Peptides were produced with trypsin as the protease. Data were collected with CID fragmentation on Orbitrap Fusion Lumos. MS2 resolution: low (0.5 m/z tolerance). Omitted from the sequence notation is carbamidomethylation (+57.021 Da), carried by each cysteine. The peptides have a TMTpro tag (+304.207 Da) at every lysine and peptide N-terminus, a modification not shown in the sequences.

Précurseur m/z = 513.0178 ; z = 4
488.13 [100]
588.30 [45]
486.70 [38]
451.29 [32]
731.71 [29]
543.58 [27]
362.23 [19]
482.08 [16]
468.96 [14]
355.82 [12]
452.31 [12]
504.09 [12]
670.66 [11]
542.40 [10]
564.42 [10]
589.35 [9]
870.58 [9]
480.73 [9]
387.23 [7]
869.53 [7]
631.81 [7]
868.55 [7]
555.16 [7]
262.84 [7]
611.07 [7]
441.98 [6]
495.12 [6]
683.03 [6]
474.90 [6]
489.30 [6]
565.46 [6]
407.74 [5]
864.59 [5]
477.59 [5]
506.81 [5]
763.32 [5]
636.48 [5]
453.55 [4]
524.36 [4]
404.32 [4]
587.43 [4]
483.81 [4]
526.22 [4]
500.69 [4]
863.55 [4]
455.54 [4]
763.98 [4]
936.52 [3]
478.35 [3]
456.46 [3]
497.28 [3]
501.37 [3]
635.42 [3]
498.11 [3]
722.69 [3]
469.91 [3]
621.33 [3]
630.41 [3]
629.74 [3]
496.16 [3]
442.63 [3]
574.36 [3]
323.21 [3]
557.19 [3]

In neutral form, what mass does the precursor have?
M = (m/z − 1.00728) × 4 = 2048.042 Da.

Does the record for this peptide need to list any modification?
Negative.

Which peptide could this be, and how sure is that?
GPEPGSHFPEGEHVIR
Confidence in the match: 0.99

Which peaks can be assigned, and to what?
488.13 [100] y13(3+)
588.30 [45] b3
486.70 [38] none
451.29 [32] none
731.71 [29] y13(2+)
543.58 [27] none
362.23 [19] b1
482.08 [16] none
468.96 [14] y8(2+)
355.82 [12] y6(2+)
452.31 [12] none
504.09 [12] none
670.66 [11] b10(2+)
542.40 [10] y9(2+)
564.42 [10] none
589.35 [9] b3 13C
870.58 [9] none
480.73 [9] none
387.23 [7] y3
869.53 [7] none
631.81 [7] none
868.55 [7] none
555.16 [7] none
262.84 [7] none
611.07 [7] none
441.98 [6] none
495.12 [6] none
683.03 [6] none
474.90 [6] none
489.30 [6] none
565.46 [6] none
407.74 [5] none
864.59 [5] none
477.59 [5] none
506.81 [5] none
763.32 [5] none
636.48 [5] none
453.55 [4] none
524.36 [4] y4
404.32 [4] none
587.43 [4] none
483.81 [4] none
526.22 [4] none
500.69 [4] none
863.55 [4] none
455.54 [4] none
763.98 [4] none
936.52 [3] y8
478.35 [3] none
456.46 [3] none
497.28 [3] none
501.37 [3] none
635.42 [3] none
498.11 [3] none
722.69 [3] none
469.91 [3] none
621.33 [3] none
630.41 [3] none
629.74 [3] none
496.16 [3] none
442.63 [3] none
574.36 [3] none
323.21 [3] none
557.19 [3] none

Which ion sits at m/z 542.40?
For m/z 542.40, the assignment is y9(2+): the last 9 residues (FPEGEHVIR), charge 2+.